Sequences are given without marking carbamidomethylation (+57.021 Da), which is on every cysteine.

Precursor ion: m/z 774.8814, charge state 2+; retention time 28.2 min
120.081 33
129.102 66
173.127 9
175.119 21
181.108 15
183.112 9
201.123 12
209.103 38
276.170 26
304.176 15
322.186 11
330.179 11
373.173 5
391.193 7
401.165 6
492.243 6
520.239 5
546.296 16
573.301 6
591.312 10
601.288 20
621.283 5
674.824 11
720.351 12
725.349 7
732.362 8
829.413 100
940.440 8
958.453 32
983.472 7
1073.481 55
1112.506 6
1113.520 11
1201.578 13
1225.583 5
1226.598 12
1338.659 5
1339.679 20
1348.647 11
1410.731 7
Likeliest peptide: VTFKDEPGEGSGVAR
Confidence: confident, 99%
Mods: none | Elemental formula: C66H105N19O24 | Share of listed intensity explained: 66% | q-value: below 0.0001 | Protein match: E3 ubiquitin-protein ligase UBR5 (Ubr5, Q80TP3) | Neutral mass: 1547.748 Da | Order not fixed by the main ion series: G8-E9, G10-A14
Ions assigned: F immonium (120.081), a2 (173.127), y1 (175.119), b2-H2O (183.112), b2 (201.123), int FK (276.170), b3-H2O (330.179), int KDE (373.173), int FKD (391.193), int TFKD (492.243), int FKDE (520.239), y6 (546.296), b5-H2O (573.301), b5 (591.312), y12++ (601.288), y13++ (674.824), b6 (720.351), y14++ (725.349), y8 (732.362), y9 (829.413), y10-H2O (940.440), y10 (958.453), y11 (1073.481), y12 (1201.578), y13 (1348.647)

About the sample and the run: The sample material stems from Mus musculus. Sample conditions: material: male germ cells; fraction: fraction 1. The peptides come from proteins digested with trypsin. How were the spectra acquired? On Q Exactive HF, using HCD.